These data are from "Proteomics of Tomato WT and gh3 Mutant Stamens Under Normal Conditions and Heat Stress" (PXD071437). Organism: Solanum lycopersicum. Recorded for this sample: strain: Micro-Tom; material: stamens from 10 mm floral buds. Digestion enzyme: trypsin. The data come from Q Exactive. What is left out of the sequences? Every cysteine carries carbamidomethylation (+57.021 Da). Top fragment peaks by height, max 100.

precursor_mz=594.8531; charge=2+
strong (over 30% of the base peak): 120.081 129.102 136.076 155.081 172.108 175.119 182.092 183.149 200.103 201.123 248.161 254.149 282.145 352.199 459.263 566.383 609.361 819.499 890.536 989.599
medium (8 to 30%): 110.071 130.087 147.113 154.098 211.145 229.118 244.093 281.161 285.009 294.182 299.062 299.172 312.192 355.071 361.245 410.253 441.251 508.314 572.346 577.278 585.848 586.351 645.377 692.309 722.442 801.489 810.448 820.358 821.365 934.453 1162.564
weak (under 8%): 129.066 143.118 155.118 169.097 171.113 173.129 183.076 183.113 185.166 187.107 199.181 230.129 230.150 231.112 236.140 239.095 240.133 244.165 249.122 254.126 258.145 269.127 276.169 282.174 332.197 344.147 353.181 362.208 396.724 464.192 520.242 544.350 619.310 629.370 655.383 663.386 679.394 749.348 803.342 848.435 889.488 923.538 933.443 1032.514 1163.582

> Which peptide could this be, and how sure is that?
QAVAPITFLTK
P(correct): 99%

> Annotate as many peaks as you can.
120.081 -> F immonium; 129.102 -> y1-H2O; 130.087 -> y1-NH3; 143.118 -> internal AV-CO; 147.113 -> y1; 169.097 -> internal AP; 171.113 -> internal AV; 172.108 -> a2; 182.092 -> b2-H2O; 183.076 -> b2-NH3; 183.149 -> internal PI-CO; 200.103 -> b2; 211.145 -> internal PI; 230.150 -> y2-H2O; 231.112 -> internal TF-H2O; 248.161 -> y2; 249.122 -> internal TF; 281.161 -> b3-H2O; 282.145 -> b3-NH3; 294.182 -> internal PIT-H2O; 299.172 -> b3; 312.192 -> internal PIT; 352.199 -> b4-H2O; 353.181 -> b4-NH3; 361.245 -> y3; 362.208 -> internal ITF; 410.253 -> y7++; 459.263 -> internal PITF; 508.314 -> y4; 572.346 -> internal PITFL; 585.848 -> parent-H2O++; 586.351 -> parent-H2O++ 13C; 609.361 -> y5; 663.386 -> b7-H2O; 722.442 -> y6; 801.489 -> y7-H2O; 810.448 -> b8-H2O; 819.499 -> y7; 890.536 -> y8; 923.538 -> b9-H2O; 989.599 -> y9

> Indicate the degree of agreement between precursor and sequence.
The calculated m/z is 594.8530, so the error is +0.2 ppm.

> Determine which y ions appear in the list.
y1, y2, y3, y4, y5, y6, y7, y8 and y9.